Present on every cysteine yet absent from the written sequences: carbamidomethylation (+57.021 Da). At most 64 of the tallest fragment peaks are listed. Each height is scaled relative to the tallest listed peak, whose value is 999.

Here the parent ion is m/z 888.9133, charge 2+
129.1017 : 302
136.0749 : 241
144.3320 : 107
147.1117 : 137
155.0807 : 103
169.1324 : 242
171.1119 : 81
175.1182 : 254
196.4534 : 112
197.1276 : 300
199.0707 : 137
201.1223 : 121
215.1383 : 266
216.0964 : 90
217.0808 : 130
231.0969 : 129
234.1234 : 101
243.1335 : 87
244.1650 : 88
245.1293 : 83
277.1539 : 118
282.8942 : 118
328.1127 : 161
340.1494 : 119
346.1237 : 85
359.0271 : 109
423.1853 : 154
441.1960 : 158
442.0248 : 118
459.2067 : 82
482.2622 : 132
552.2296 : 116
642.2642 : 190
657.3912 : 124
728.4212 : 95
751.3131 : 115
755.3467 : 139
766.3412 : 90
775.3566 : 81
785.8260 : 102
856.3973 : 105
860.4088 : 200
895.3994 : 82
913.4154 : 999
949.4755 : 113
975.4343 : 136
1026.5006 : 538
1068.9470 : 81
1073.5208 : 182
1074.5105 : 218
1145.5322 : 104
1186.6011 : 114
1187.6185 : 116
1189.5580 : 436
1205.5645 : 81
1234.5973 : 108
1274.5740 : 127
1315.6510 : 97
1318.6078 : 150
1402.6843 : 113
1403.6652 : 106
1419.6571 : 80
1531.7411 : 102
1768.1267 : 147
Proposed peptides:
* EIDTEYIGTICGSYR, probability 99%
PTMs: only the fixed ones; Formula: C76H117N19O28S; Theoretical neutral mass: 1775.8036 Da; Mass error: +4.7 ppm; Bonds covered: 10 of 14; Source protein: DNA polymerase (POLB, A0A671YLY0); Protein positions: 168-182; Species: Sparus aurata; Order taken from the database: E1-I2, C11-Y14
Ions assigned:
129.1017 : 302 none
136.0749 : 241 immonium Y
144.3320 : 107 none
147.1117 : 137 none
155.0807 : 103 none
169.1324 : 242 none
171.1119 : 81 internal IG
175.1182 : 254 y1
196.4534 : 112 none
197.1276 : 300 none
199.0707 : 137 internal DT-H2O
201.1223 : 121 none
215.1383 : 266 a2
216.0964 : 90 none
217.0808 : 130 internal DT
231.0969 : 129 internal TE
234.1234 : 101 none
243.1335 : 87 b2
244.1650 : 88 none
245.1293 : 83 none
277.1539 : 118 internal YI
282.8942 : 118 none
328.1127 : 161 internal DTE-H2O
340.1494 : 119 b3-H2O
346.1237 : 85 internal DTE
359.0271 : 109 none
423.1853 : 154 none
441.1960 : 158 b4-H2O
442.0248 : 118 none
459.2067 : 82 b4
482.2622 : 132 none
552.2296 : 116 none
642.2642 : 190 y5
657.3912 : 124 none
728.4212 : 95 none
751.3131 : 115 b6
755.3467 : 139 y6
766.3412 : 90 none
775.3566 : 81 none
785.8260 : 102 none
856.3973 : 105 y7
860.4088 : 200 none
895.3994 : 82 y8-H2O
913.4154 : 999 y8
949.4755 : 113 none
975.4343 : 136 none
1026.5006 : 538 y9
1068.9470 : 81 none
1073.5208 : 182 none
1074.5105 : 218 none
1145.5322 : 104 none
1186.6011 : 114 none
1187.6185 : 116 none
1189.5580 : 436 y10
1205.5645 : 81 none
1234.5973 : 108 none
1274.5740 : 127 none
1315.6510 : 97 none
1318.6078 : 150 y11
1402.6843 : 113 none
1403.6652 : 106 none
1419.6571 : 80 y12
1531.7411 : 102 none
1768.1267 : 147 none
Probably co-isolated: LMQSELNVEEVVNDR (2+, m/z 887.93): 245.1293 -> b2 | 860.4088 -> y7 | 1073.5208 -> y9 | 1186.6011 -> y10 | 1315.6510 -> y11 | 1402.6843 -> y12

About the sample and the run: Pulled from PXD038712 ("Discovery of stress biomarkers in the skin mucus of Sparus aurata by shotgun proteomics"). Material from Sparus aurata was analysed. Recorded for this sample: material: skin mucus; treatment: repeated net-handling. Cleavage enzyme: trypsin. The spectra were recorded on Q Exactive.